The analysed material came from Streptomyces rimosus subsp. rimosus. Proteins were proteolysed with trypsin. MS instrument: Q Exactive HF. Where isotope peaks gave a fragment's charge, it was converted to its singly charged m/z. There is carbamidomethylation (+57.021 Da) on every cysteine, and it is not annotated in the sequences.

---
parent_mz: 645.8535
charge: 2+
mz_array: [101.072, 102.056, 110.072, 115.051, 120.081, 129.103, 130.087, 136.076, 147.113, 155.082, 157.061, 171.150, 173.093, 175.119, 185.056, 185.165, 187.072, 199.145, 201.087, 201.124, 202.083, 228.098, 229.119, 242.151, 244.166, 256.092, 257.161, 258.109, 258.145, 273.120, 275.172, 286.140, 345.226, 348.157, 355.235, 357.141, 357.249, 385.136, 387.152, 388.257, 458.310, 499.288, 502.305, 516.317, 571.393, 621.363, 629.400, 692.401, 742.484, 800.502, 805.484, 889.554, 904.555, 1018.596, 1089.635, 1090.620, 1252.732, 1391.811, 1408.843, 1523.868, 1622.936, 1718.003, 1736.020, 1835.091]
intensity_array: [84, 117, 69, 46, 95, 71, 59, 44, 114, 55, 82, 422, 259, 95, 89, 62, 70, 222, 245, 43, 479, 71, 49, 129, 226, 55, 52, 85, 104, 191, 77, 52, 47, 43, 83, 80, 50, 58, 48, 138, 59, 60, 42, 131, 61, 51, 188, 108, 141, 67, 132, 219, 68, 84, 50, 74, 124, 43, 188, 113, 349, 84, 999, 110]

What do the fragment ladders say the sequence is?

A neutral mass of 1289.692 Da follows from the precursor at m/z 645.8535 with charge 2+.

Take water plus a proton (19.018) as the start and read the y series from the C-terminus:
y1 147.113: +128.095 = K
y2 275.172: +128.059 = Q
y3 388.257: +113.085 = L/I
y4 516.317: +128.060 = Q
y5 629.400: +113.083 = L/I
y6 742.484: +113.084 = L/I
y7 889.554: +147.070 = F
y8 1018.596: +129.042 = E
y9 1089.635: +71.039 = A
Last y ion to MH+: 201.06 = possibly N + S

b series (read from the N-terminus; start 1.007, a proton):
b2 202.083: +201.076 = possibly N + S
b3 273.120: +71.037 = A

Sequence with mass gaps: [gap 201.076]AEFLLQLQK. Any L could be I.

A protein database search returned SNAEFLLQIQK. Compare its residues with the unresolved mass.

Gap 201.076 -> SN (201.075)
Calculated mass 1289.698 Da; observed 1289.692 Da.

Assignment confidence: 99%
Peak assignments: b2 at 202.08, y7 at 889.55, b3 at 273.12, y5 at 629.40, y6 at 742.48, y3 at 388.26, y4 at 516.32, Imm-E at 102.06, y1 at 147.11, y2-NH3 at 258.15, Imm-F at 120.08, b2-NH3 at 185.06, Imm-Q at 101.07, y8 at 1018.60, int(LLQ) at 355.24, y2 at 275.17, y1-H2O at 129.10, y4-NH3 at 499.29, y1-NH3 at 130.09, b4-NH3 at 385.14, b3-NH3 at 256.09, y2-H2O at 257.16, y9 at 1089.64, int(AEF) at 348.16, int(FLLQ) at 502.31